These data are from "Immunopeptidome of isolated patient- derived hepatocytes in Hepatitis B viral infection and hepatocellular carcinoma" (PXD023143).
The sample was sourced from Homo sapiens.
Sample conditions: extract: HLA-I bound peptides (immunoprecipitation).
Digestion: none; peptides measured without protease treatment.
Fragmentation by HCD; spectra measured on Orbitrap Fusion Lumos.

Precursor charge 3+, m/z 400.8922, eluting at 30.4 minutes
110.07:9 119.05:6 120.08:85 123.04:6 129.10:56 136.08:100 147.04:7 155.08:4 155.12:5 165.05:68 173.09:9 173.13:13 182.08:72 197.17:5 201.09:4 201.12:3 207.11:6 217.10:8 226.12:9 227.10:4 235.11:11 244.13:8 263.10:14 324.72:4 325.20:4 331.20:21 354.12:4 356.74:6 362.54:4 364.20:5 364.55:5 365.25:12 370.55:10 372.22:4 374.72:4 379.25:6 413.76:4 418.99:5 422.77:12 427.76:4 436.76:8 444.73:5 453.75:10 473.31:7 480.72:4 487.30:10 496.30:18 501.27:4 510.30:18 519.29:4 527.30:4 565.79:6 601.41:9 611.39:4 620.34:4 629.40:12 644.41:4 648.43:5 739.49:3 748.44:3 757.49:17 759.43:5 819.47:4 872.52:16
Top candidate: FDKKTKASLY - secure
Calculated mass: 1199.6550 Da; Mass error: -0.2 ppm; Matched intensity: 45%; Bonds covered: 8 of 9; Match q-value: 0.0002
Annotated peaks: immonium Y = 136.08; immonium F = 120.08; y1 = 182.08; b9²⁺ = 510.30; b2 = 263.10; internal SL-CO = 173.13; a2 = 235.11; b8²⁺ = 453.75; internal DK = 244.13; b7 = 819.47; b5 = 620.34; b4 = 519.29; internal DKK = 372.22; b6²⁺ = 374.72; y9²⁺ = 527.30; b6 = 748.44; internal SL = 201.12